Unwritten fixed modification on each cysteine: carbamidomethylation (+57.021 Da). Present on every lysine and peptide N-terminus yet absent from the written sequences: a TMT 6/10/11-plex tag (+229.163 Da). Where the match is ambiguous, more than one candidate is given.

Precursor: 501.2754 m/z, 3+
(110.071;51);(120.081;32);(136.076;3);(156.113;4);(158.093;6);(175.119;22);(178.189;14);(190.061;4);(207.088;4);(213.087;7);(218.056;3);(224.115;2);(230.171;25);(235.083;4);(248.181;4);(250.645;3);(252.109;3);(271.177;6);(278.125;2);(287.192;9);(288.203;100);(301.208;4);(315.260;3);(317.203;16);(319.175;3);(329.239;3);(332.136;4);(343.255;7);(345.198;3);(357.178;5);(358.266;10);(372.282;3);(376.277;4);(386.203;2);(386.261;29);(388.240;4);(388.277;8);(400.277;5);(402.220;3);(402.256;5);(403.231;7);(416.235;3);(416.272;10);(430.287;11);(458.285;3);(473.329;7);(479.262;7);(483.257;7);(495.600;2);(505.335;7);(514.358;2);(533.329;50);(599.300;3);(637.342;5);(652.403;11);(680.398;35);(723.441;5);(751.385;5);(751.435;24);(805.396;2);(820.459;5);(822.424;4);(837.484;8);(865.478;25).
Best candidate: GVFFANHPDLR
Conf.: firm, 99%
Modified residues: only the fixed ones
Formula: C67[13C]4H105N18[15N]O17
Calculated monoisotopic mass: 1500.8040 Da
Precursor error: +0.2 ppm
Cleavages seen: 10 of 10
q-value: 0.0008
Protein's organism: Homo sapiens
Termini: one end was not made by the enzyme
Residues whose order the peaks leave open: none
Marked peaks: 175.119 = y1, 288.203 = y2, 403.231 = y3, 250.645 = y4²⁺, 637.342 = y5, 319.175 = y5²⁺, 751.385 = y6, 822.424 = y7, 287.192 = b1, 386.261 = b2, 533.329 = b3, 680.398 = b4, 751.435 = b5, 865.478 = b6, 158.093 = y1-NH3, 271.177 = y2-NH3, 386.203 = y3-NH3, 483.257 = y4-NH3, 805.396 = y7-NH3, 599.300 = b9-NH3²⁺, 358.266 = a2, 505.335 = a3, 652.403 = a4, 723.441 = a5, 837.484 = a6, 495.600 = prec-NH3³⁺, 213.087 = PD internal, 224.115 = NH-CO internal, 252.109 = NH internal, 110.071 = H immonium, 120.081 = F immonium, 230.171 = intact tag

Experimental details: The sample was taken from Homo sapiens. For digestion, trypsin was used. Fragment spectra were generated by HCD and measured on Q Exactive.